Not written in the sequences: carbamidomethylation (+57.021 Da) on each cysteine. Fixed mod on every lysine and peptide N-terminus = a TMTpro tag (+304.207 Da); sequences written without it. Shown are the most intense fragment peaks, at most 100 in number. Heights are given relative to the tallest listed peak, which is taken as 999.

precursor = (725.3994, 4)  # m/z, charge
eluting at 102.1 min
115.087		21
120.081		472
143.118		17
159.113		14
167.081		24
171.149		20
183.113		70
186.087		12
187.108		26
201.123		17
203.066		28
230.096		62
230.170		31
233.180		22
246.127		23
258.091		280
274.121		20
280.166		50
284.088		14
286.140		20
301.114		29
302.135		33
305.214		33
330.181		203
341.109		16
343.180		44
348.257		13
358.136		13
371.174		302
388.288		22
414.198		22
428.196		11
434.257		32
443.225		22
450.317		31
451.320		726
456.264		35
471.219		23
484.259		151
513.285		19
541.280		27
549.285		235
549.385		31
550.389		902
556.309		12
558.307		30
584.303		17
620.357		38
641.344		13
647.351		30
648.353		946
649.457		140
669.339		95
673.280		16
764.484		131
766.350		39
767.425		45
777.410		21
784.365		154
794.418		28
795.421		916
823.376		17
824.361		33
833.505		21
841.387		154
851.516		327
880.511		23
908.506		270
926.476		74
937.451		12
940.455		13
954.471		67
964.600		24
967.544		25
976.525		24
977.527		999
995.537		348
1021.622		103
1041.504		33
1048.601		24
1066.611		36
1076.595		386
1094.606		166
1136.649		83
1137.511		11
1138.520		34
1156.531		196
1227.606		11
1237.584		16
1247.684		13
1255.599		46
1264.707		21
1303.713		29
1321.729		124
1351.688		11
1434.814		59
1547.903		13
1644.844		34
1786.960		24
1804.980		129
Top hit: EDVFLSVPCILGQN[Deamidated]GISDVVK
Confidence: very high
Modified residues: deamidation on N14; Error: -0.7 ppm; Bonds covered: 19 of 20; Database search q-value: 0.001
Matched peaks: [(120.08, "F immonium"), (159.11, "int SV-CO"), (183.11, "int LS-H2O"), (186.09, "int GQ"), (187.11, "int SV"), (201.12, "int LS"), (203.07, "int SD"), (230.10, "int PC-CO"), (246.13, "int CI-CO"), (258.09, "int PC"), (274.12, "int CI"), (286.14, "int N[Deamidated]GI"), (301.11, "int GQN[Deamidated]"), (302.14, "int SDV"), (305.21, "intact tag"), (358.14, "int GQN[Deamidated]G"), (371.17, "int PCI"), (414.20, "int LGQN[Deamidated]"), (434.26, "b(1)"), (451.32, "y(1)"), (484.26, "int PCIL"), (541.28, "int PCILG"), (549.29, "b(2)"), (550.39, "y(2)"), (620.36, "a(3)"), (648.35, "b(3)"), (649.46, "y(3)"), (669.34, "int PCILGQ"), (764.48, "y(4)"), (767.43, "a(4)"), (777.41, "b(4)-H2O"), (795.42, "b(4)"), (833.51, "y(5)-H2O"), (851.52, "y(5)"), (880.51, "a(5)"), (908.51, "b(5)"), (964.60, "y(6)"), (967.54, "a(6)"), (977.53, "b(6)-H2O"), (995.54, "b(6)"), (1021.62, "y(7)"), (1066.61, "a(7)"), (1076.60, "b(7)-H2O"), (1094.61, "b(7)"), (1136.65, "y(8)"), (1247.68, "y(9)-NH3"), (1264.71, "y(9)"), (1303.71, "y(10)-H2O"), (1321.73, "y(10)"), (1351.69, "b(9)"), (1434.81, "y(11)"), (1547.90, "y(12)"), (1786.96, "y(14)-H2O"), (1804.98, "y(14)")]

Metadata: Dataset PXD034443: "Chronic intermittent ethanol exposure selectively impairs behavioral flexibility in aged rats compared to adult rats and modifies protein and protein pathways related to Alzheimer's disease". The sample was taken from Rattus norvegicus. Young adult (8 weeks) and aged (70 weeks) rats received ethanol or water by gavage every other day ten times, then were tested for spatial memory and behavioral flexibility. Hippocampal proteomes and phosphoproteomes were compared between ethanol- and water-treated rats within each age group using TMTpro multiplexing, with one plex per age group fractionated into many runs. Sample conditions: material: hippocampus; time: aged (70 weeks old at start); tmt mix: ethanol gavage and water gavage rats; fraction: 3. For digestion, trypsin was used. MS/MS acquired on Q Exactive HF.